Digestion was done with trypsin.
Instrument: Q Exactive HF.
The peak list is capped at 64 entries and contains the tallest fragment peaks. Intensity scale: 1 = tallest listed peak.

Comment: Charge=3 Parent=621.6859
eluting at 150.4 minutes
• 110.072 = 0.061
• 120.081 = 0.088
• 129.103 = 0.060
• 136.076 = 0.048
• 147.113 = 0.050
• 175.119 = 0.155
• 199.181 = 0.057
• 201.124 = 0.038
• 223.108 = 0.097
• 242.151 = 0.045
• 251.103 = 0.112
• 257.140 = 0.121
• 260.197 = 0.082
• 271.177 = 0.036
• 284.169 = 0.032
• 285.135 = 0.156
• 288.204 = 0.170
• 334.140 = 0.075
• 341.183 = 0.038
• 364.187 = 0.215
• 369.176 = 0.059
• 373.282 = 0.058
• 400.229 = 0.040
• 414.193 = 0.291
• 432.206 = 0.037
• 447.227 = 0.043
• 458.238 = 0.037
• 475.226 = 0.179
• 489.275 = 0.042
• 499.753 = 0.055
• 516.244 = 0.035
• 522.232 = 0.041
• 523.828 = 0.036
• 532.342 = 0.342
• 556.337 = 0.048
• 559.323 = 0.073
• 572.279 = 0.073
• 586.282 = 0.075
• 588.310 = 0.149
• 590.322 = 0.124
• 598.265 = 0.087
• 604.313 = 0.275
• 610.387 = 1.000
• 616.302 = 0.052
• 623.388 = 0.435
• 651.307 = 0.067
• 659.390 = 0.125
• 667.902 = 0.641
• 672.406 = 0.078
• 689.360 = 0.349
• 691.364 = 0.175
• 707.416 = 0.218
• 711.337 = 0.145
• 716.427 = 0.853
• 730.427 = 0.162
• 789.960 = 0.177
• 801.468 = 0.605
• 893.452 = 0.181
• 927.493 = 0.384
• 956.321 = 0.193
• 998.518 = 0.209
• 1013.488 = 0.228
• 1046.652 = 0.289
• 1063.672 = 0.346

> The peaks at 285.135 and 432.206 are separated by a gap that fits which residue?
The gap amounts to 147.071; the matching residue is phenylalanine (F) at residue mass 147.068.

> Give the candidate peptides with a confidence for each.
{"HFFPN(+0.98)GVPIVVVRPQR": 0.99}

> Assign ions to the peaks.
y1 175.119
y3 400.229
y4 556.337
y9 1063.672
y9++ 532.342
y11++ 610.387
y12++ 667.902
y13++ 716.427
y14++ 789.960
b2 285.135
b3 432.206
y9-NH3 1046.652
y9-NH3++ 523.828
y12-NH3++ 659.390
b3-H2O 414.193
a2 257.140
int PN(+0.98)GV 369.176
imm. H 110.072
imm. F 120.081

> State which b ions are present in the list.
b2 and b3.